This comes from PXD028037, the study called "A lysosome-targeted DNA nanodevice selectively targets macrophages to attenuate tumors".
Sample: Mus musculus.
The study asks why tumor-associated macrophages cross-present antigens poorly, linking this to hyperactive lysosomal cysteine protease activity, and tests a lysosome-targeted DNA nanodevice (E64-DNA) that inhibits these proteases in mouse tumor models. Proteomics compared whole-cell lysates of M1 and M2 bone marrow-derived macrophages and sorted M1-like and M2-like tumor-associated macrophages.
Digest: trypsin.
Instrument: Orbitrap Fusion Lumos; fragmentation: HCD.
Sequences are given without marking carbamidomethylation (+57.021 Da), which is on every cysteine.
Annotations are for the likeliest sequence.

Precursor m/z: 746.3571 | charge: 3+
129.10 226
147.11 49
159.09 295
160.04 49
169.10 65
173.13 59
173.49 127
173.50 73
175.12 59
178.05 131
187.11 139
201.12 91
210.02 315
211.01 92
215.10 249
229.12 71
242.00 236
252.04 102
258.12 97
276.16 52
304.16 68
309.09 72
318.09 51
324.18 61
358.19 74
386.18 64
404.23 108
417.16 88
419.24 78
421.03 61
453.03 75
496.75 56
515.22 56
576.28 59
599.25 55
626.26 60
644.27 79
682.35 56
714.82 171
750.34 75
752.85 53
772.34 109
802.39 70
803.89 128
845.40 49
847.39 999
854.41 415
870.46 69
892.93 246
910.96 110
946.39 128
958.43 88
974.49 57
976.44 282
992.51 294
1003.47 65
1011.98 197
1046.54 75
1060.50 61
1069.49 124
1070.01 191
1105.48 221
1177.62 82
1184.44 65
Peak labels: y1 = 147.11, y2 = 276.16, y8 = 992.51, y8²⁺ = 496.75, y10 = 1177.62, y12²⁺ = 682.35, y14²⁺ = 803.89, y15²⁺ = 854.41, y16²⁺ = 910.96, y18²⁺ = 1011.98, y19²⁺ = 1069.49, b2 = 215.10, b4 = 417.16, y1-H2O = 129.10, y8-H2O = 974.49, y15-H2O²⁺ = 845.40, y18-NH3²⁺ = 1003.47, y19-H2O²⁺ = 1060.50, a2 = 187.11, internal DSD = 318.09
Match: VDSDITNEADGKPQTFDKEK
Est. probability: 0.99
PTMs: none
Formula: C94H149N25O38
Theoretical neutral mass: 2236.0495 Da
Mass error: -0.0 ppm
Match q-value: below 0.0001
Protein match: Interferon-inducible GTPase 1 (Iigp1, Q9QZ85)
Organism: Mus musculus
Measured neutral mass: 2236.049 Da
Residues the ladder does not order: S3-D4, N7-E8, A9-D10, G11-K12, P13-K18